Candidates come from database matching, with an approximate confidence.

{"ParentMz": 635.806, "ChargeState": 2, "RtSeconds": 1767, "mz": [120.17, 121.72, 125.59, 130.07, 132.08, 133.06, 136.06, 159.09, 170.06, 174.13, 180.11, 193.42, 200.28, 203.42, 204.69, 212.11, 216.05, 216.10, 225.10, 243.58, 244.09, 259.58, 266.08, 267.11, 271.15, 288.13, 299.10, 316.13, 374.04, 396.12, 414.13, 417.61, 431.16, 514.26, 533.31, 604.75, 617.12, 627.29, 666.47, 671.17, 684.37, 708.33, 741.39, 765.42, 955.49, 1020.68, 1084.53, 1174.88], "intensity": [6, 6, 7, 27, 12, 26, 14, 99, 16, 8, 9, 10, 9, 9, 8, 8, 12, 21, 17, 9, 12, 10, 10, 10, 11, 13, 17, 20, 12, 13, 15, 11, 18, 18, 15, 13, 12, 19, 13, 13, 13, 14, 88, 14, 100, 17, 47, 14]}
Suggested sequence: WEDVGGLHETK
Confidence: very high, 99%
Not ruled out: none
Mods: none | Monoisotopic mass: 1269.5990 Da | Bonds covered: 6 of 10 | Protein's organism: Candidatus Thiodictyon | Measured neutral mass: 1269.597 Da | Residues the ladder does not order: G6-L7, H8-K11
Annotation:
955.49  y9
159.09  immonium W
741.39  y7
1084.53  y10
316.13  b2
627.29  p-NH3^2
431.16  b3
514.26  y4
288.13  a2
684.37  y6
267.11  internal HE

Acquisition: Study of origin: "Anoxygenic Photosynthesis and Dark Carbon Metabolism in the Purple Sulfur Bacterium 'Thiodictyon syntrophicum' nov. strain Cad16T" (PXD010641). Sample organism: Candidatus Thiodictyon syntrophicum str. Cad16. The sample: strain: Cad16T; genome: GCA_002813775.1; material: cells from in situ dialysis bag culture; medium: autotrophic Pfennig's medium II; setting: Lake Cadagno chemocline, in situ. Protein cleavage by trypsin. The mass spectrometer used was Q Exactive, with HCD as the fragmentation method.